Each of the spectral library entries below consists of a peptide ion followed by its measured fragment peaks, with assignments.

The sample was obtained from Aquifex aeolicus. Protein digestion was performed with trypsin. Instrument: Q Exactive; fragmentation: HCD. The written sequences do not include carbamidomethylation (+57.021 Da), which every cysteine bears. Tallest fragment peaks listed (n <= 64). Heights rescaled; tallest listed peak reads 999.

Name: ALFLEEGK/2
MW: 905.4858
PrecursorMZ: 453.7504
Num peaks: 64
157.122 81
157.134 999 a2
158.093 80
159.076 67
159.091 100
171.112 85
173.128 402
175.119 481
183.112 76
183.149 242
185.128 245 b2
185.164 280
186.123 75 y2-H2O
187.108 80 y2-NH3
187.144 110
197.128 80
201.123 203
204.134 416 y2
213.159 85
215.140 89
217.136 149
230.075 73
231.112 185
233.165 296
237.134 119
239.151 69
243.132 119
244.165 204
249.159 82
256.092 69
261.160 132
274.187 174
315.166 205 y3-H2O
319.161 114
333.177 196 y3
387.270 197
403.230 83
416.228 118
418.230 79 y7²⁺
435.758 145
444.208 124 y4-H2O
462.219 441 y4
481.767 77
491.269 170
500.352 139
532.271 153
575.304 492 y5
593.296 82
627.396 105
631.395 95
652.385 110
660.367 213
693.393 189
694.300 93
706.369 121
722.372 942 y6
726.367 118
746.426 246
773.455 69
774.454 73
794.437 190
795.372 145
838.455 77
887.456 69
Conf.: 0.99

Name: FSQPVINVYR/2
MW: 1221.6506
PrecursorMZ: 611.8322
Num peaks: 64
155.118 35
166.086 180
169.096 41
169.134 31 internal PV-CO
175.119 84 y1
183.113 34
186.124 90 internal NV-CO
197.128 43 internal PV
201.124 28
203.121 20
205.065 25
207.112 60 a2
214.119 32 internal NV
216.098 35 internal SQ
217.097 48 b2-H2O
230.085 27
234.124 22
235.108 33 b2
239.095 38
247.111 52
299.063 25
304.132 66
333.187 55
336.106 28
338.181 28 y2
345.155 109 b3-H2O
355.069 130
357.067 73
359.175 32
363.165 18 b3
390.209 19
416.035 20
430.751 70 y7²⁺
437.252 25 y3
448.214 21
485.777 127
523.321 21 internal PVINV
551.292 101 y4
561.297 71
579.800 40
628.340 19
664.376 131 y5
717.386 149
738.372 20
750.387 35
763.443 69 y6
772.427 23
788.424 188
843.475 32 y7-NH3
860.498 999 y7
869.482 33
919.469 18
920.477 25
921.499 26
922.473 28
928.486 23
971.530 47 y8-NH3
976.488 292
988.560 46 y8
992.480 25
1007.537 47
1008.529 141
1053.493 20
1075.590 26 y9
Conf.: 0.99

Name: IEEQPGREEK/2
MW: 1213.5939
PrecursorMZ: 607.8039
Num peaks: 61
166.142 30
167.055 32
180.101 44
186.124 50
215.139 285 a2
218.150 184
223.853 33
225.042 63
239.094 44
240.098 77 internal EQ-H2O
240.415 29
241.082 34
243.134 462 b2
258.108 80 internal EQ
258.145 58 y2-H2O
274.177 28
276.155 41 y2
286.772 34
299.063 49
329.183 53
372.178 153 b3
387.151 62 internal EEQ
389.203 75
394.169 36
413.213 47 y7-H2O²⁺
413.710 60 y7-NH3²⁺
452.674 39
469.226 46
477.737 93 y8-H2O²⁺
486.741 114 y8²⁺
500.235 64 b4
506.705 42
515.713 43
529.213 63
537.715 90
542.259 50 y9-H2O²⁺
543.288 42 y4-H2O
550.747 33
551.261 202 y9²⁺
557.747 97
564.751 131
573.291 72
574.258 60
581.754 84
582.246 40
587.278 92
590.757 269
599.294 35 parent-NH3²⁺
618.319 54 y5
697.369 90 y6-H2O
698.343 56 y6-NH3
715.372 999 y6
718.224 57
826.400 63 y7-NH3
843.436 126 y7
954.475 73
955.461 55
972.472 408 y8
1068.489 77 b9
1101.513 141 y9
1230.575 39
Conf.: 0.99